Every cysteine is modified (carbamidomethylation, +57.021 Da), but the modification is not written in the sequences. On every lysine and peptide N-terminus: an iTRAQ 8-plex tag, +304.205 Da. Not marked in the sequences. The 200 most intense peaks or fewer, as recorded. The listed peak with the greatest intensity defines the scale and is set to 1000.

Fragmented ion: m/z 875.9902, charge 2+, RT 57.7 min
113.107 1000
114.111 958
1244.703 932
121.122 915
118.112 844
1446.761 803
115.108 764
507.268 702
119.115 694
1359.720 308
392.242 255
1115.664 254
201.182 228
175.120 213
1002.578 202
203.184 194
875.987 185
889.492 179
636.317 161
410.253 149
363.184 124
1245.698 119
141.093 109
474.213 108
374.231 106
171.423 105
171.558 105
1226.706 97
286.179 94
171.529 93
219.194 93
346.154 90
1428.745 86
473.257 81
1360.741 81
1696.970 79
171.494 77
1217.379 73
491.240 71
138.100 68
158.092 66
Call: SN(deam)EILTAIIQGMR (prob. 99%)
Modifications: deamidation on N2; Chemical formula: C68[13C]7H131N20[15N]O24S; Share of listed intensity explained: 79%; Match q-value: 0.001; Protein: Importin subunit beta-1 (KPNB1, A0A452ENC7); Residues: 170-182; Organism: Capra hircus; Observed mass: 1749.966 Da; Order not shown by the fragments: T6-I9, G11-M12
Fragment ions: 113.107 reporter ion, 114.111 reporter ion, 115.108 reporter ion, 118.112 reporter ion, 119.115 reporter ion, 121.122 reporter ion, 158.092 y1-NH3, 175.120 y1, 286.179 internal LTA, 346.154 y3-NH3, 363.184 y3, 392.242 b1, 474.213 y4-NH3, 491.240 y4, 507.268 b2, 636.317 b3, 875.987 prec++, 889.492 y8, 1002.578 y9, 1115.664 y10, 1226.706 y11-H2O, 1244.703 y11, 1245.698 y11 13C, 1359.720 y12

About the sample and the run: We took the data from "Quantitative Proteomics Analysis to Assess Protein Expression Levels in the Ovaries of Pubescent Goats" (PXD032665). The sample under study is from Capra hircus. Sample conditions: strain: Anhui white goat; material: ovary; itraq mix: prepubertal and pubertal ovaries. Proteins were cut into peptides with trypsin. Acquisition instrument: Q Exactive HF.